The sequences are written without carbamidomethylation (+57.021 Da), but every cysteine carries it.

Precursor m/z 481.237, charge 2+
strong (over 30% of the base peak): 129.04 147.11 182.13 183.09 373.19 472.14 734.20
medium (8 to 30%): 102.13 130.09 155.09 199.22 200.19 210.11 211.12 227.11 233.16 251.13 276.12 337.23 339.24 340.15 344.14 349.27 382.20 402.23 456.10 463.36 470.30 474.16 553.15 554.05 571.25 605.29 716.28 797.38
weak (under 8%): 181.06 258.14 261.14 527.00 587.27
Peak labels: y3 at 373.19, p-H2O(2+) at 472.14, y1 at 147.11, y6 at 734.20, y1-H2O at 129.04, a2 at 200.19, y6-H2O at 716.28, y4 at 474.16, y5 at 605.29, b3-NH3 at 340.15, b3-H2O at 339.24, b2-NH3 at 211.12, b5-H2O at 571.25, b2-H2O at 210.11, b7-H2O at 797.38, y2 at 276.12, y5-H2O at 587.27, y2-H2O at 258.14
Top candidate: QVEMTPEK, probability 0.99
Modified residues: none | Chemical formula: C40H68N10O15S | Explained intensity: 56% | Bond coverage: 6 of 7 | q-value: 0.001 | Neutral mass: 960.459 Da | Residues whose order the peaks leave open: Q1-V2

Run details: Proteins were cut into peptides with trypsin. Instrument of acquisition: Orbitrap Fusion Lumos. Fragment m/z values are accurate only to about 0.5.